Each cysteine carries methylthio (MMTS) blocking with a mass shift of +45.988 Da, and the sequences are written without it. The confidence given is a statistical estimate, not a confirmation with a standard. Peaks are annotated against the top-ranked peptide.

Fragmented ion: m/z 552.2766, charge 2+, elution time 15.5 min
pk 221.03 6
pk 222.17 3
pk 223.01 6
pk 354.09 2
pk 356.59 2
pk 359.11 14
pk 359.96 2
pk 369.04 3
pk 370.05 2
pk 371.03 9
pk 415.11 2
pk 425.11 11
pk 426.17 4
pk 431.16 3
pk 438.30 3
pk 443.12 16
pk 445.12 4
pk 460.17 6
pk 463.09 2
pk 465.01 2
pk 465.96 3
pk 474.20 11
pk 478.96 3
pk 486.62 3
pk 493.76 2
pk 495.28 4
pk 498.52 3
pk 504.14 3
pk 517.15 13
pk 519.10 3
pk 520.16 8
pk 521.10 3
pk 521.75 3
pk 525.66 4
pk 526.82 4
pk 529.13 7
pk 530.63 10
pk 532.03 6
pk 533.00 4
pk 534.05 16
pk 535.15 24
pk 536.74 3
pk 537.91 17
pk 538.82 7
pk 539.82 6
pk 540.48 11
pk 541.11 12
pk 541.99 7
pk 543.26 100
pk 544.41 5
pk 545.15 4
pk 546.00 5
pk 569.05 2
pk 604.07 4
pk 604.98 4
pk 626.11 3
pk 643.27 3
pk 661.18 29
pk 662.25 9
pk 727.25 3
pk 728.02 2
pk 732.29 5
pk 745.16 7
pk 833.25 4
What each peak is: 354.09 b4-H2O | 359.11 y3 | 359.96 y3 13C | 415.11 a5 | 425.11 b5-H2O | 443.12 b5 | 460.17 y4 | 474.20 y10++ | 517.15 y5 | 543.26 p-H2O++ | 626.11 b8-H2O | 643.27 y7-H2O | 661.18 y7 | 662.25 y7 13C | 727.25 b9-H2O | 732.29 y8 | 745.16 b9 | 833.25 y9
What it could be:
#1 GVNTAGSGTPSR: 0.99
Chemical formula: C43H74N16O18; Calculated monoisotopic mass: 1102.5367 Da; Matched intensity: 49%; Bond coverage: 7 of 11; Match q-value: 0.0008; Protein match: Fibronectin type-III domain-containing protein (let-805, Q9UB28); Species: Caenorhabditis elegans; Neutral mass: 1102.539 Da

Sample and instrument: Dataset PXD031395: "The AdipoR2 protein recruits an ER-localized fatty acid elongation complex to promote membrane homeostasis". Organisms in this study: Caenorhabditis elegans and Homo sapiens. Recorded for this sample: material: whole worms; genotype: HA::PAQR-2 (endogenous tag); extract: anti-HA immunoprecipitate; method: Orbitrap Fusion, CID ion trap. Proteins were subjected to digestion with trypsin. MS2 fragmentation method: CID. Fragment tolerance: 0.5 m/z.